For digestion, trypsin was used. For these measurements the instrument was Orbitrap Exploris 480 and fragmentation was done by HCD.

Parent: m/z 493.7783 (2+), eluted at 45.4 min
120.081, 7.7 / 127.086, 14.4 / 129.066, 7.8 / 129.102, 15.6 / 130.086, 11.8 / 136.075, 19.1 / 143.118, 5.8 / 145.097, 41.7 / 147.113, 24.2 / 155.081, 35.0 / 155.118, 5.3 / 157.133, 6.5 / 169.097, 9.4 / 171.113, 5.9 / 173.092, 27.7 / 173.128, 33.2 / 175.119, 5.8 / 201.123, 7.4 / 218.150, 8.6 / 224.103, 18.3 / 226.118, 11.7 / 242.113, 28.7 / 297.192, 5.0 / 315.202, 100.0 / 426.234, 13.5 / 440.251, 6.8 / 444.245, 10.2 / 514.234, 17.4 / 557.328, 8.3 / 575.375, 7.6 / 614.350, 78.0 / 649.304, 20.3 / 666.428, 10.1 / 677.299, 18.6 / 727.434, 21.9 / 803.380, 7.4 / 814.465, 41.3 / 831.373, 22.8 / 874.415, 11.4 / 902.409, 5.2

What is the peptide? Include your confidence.
- ATSLGLEPAK (confident, 99%)

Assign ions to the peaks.
147.113: y1 | 218.150: y2 | 315.202: y3 | 444.245: y4 | 557.328: y5 | 614.350: y6 | 727.434: y7 | 814.465: y8 | 173.092: b2 | 129.102: y1-18 | 130.086: y1-17 | 201.123: y2-17 | 297.192: y3-18 | 426.234: y4-18 | 155.081: b2-18 | 242.113: b3-18 | 145.097: a2 | 143.118: int(LG-28) | 169.097: int(PA) | 171.113: int(LG)

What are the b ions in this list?
b2.

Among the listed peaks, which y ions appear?
y1, y2, y3, y4, y5, y6, y7 and y8.

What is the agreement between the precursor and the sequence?
The m/z should be 493.7795 in theory, so the error is -2.4 ppm.